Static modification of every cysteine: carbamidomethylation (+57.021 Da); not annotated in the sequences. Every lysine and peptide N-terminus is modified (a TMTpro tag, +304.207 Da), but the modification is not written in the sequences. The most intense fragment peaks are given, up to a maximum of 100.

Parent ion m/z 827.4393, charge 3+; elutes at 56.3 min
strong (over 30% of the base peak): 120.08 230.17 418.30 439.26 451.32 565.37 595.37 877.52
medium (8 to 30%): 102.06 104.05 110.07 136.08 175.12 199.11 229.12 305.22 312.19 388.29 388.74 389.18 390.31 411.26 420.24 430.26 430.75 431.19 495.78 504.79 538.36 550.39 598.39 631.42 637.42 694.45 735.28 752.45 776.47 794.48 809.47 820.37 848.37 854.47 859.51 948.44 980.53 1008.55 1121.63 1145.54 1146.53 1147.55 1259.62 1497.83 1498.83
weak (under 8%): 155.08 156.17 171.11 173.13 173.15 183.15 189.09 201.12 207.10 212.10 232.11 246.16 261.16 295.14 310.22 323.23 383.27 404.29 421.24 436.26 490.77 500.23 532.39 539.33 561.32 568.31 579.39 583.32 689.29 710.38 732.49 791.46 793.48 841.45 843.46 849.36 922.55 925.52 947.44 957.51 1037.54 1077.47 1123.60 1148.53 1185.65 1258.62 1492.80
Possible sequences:
1) LFPNTMLFASEACVGSK (prob. 90%)
Modified residues: only the fixed ones | Molecular formula: C99[13C]14H180N22[15N]4O31S2 | Precursor mass error: -5.6 ppm | Explained intensity: 39% | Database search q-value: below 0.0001 | Protein's organism: Mus musculus | Residues whose order the peaks leave open: P3-N4, F8-E11
Assigned peaks:
m/z 451.32: y_1
m/z 538.36: y_2
m/z 595.37: y_3
m/z 694.45: y_4
m/z 854.47: y_5
m/z 925.52: y_6
m/z 418.30: b_1
m/z 565.37: b_2
m/z 776.47: b_4
m/z 877.52: b_5
m/z 1008.55: b_6
m/z 1121.63: b_7
m/z 1037.54: y_7-NH3
m/z 859.51: b_5-H2O
m/z 390.31: a_1
m/z 102.06: immonium E
m/z 104.05: immonium M
m/z 120.08: immonium F
m/z 305.22: intact tag

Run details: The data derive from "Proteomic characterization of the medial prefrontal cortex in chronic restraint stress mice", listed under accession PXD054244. The sample comes from Mus musculus. Recorded for this sample: material: medial prefrontal cortex. The digest was prepared with trypsin. Acquisition instrument: Orbitrap Fusion Lumos.